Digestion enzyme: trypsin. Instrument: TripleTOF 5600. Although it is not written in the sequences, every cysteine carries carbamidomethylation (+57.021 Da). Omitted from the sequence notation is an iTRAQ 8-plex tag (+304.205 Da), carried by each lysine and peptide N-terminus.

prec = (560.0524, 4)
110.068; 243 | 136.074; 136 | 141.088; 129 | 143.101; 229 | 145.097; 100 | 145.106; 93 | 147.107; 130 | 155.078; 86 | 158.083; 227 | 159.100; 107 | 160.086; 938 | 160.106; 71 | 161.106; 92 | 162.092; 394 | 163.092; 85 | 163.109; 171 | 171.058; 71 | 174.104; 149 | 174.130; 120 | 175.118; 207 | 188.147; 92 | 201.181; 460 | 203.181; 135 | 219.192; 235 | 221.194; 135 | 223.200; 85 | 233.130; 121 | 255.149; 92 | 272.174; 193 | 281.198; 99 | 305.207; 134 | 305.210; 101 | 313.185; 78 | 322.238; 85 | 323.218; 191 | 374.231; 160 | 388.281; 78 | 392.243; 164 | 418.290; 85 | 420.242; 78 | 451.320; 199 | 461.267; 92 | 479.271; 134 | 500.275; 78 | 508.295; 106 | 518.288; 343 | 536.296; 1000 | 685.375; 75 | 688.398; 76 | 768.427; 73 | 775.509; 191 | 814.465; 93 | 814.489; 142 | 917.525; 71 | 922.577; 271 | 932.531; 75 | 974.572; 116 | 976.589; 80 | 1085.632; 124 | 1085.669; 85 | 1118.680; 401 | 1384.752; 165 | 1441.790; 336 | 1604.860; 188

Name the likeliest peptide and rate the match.
SSGPYGGGGQYFAKPR
Reliability: 0.99

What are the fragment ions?
  136.07 Imm-Y
  175.12 y1
  255.15 y2-NH3
  272.17 y2
  305.21 intact tag
  392.24 b1
  461.27 b2-H2O
  479.27 b2
  508.30 a3
  518.29 b3-H2O
  536.30 b3
  775.51 y4
  922.58 y5
  1085.63 y6
  1384.75 y10
  1441.79 y11
  1604.86 y12